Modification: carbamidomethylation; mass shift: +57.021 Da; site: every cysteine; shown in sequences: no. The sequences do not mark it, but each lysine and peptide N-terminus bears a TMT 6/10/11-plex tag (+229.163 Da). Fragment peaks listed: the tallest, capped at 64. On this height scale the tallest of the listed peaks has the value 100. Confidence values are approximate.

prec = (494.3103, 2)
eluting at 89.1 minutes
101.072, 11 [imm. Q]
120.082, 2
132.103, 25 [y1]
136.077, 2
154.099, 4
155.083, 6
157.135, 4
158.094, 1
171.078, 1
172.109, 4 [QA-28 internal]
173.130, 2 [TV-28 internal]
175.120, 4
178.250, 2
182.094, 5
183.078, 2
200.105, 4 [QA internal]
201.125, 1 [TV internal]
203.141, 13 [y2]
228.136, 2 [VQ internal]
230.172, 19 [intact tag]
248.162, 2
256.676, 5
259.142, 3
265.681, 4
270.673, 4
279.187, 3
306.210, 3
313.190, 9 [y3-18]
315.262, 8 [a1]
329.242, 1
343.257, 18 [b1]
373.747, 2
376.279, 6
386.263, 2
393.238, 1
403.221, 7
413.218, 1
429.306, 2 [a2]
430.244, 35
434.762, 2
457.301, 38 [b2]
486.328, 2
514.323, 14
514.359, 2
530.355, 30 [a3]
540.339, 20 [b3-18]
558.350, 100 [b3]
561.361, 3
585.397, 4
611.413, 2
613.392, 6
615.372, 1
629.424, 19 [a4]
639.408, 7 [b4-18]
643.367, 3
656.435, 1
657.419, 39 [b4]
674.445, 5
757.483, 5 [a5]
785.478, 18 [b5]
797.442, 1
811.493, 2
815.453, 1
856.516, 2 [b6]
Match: INTVQAL - near certain
Calculated mass: 986.5963 Da
Error: +9.8 ppm
Explained intensity: 71%
Protein: Chaperone protein HtpG (htpG, Q24VT7)
Protein positions: 215-221
Taxon: Desulfitobacterium hafniense
Specificity: one end was not made by the enzyme
Order taken from the database: none

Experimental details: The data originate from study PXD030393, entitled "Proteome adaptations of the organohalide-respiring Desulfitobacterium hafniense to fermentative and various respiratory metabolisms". Organism of origin: Desulfitobacterium hafniense DCB-2. The sample: strain: DCB-2; material: cells; extract: OFF-Gel peptide fraction; fraction: 06. For digestion, trypsin was used. How were the spectra acquired? On Orbitrap Fusion Lumos, using HCD.